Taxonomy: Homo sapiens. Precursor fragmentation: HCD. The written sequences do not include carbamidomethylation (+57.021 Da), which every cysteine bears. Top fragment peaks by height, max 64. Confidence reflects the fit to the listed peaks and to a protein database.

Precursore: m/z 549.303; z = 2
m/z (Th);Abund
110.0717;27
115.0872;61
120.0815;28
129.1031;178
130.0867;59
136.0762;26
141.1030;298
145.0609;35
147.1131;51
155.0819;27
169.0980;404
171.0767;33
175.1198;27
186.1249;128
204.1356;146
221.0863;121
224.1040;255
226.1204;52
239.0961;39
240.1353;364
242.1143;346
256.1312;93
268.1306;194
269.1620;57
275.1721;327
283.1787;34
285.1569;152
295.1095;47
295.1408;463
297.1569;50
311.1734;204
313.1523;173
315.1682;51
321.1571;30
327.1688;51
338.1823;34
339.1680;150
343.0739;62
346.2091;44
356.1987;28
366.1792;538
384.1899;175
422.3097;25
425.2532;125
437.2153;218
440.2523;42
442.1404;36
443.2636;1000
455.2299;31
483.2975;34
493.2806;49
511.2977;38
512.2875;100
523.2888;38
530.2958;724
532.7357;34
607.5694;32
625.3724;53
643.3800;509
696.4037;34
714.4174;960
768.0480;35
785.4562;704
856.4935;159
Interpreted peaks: 129.1031 is y1-H2O+, 130.0867 is y1-NH3+, 141.1030 is internal PA-CO, 145.0609 is b2+, 147.1131 is y1+, 155.0819 is internal GP, 169.0980 is internal PA, 186.1249 is y2-H2O+, 204.1356 is y2+, 224.1040 is b3-H2O+, 226.1204 is internal GPA, 240.1353 is internal PAA, 242.1143 is b3+, 256.1312 is internal SPA, 275.1721 is y3+, 285.1569 is a4+, 295.1408 is b4-H2O+, 297.1569 is internal GPAA, 311.1734 is internal PAAA, 313.1523 is b4+, 327.1688 is internal SPAA, 346.2091 is y4+, 366.1792 is b5-H2O+, 384.1899 is b5+, 437.2153 is b6-H2O+, 443.2636 is y5+, 455.2299 is b6+, 512.2875 is y6-H2O+, 530.2958 is y6+, 625.3724 is y7-H2O+, 643.3800 is y7+, 696.4037 is y8-H2O+, 714.4174 is y8+, 785.4562 is y9+, 856.4935 is y10+
Leading candidate: SGPAAALSPAAGK
Confidence in the match: 0.99
Alternatives: none close
Modified residues: none; Monoisotopic mass: 1096.5877 Da; Backbone bonds with an ion: 11 of 12; Protein match: Adenosylhomocysteinase 3 (AHCYL2, Q96HN2); Organism: Homo sapiens; Observed mass: 1096.591 Da; Residues whose order the peaks leave open: S1-G2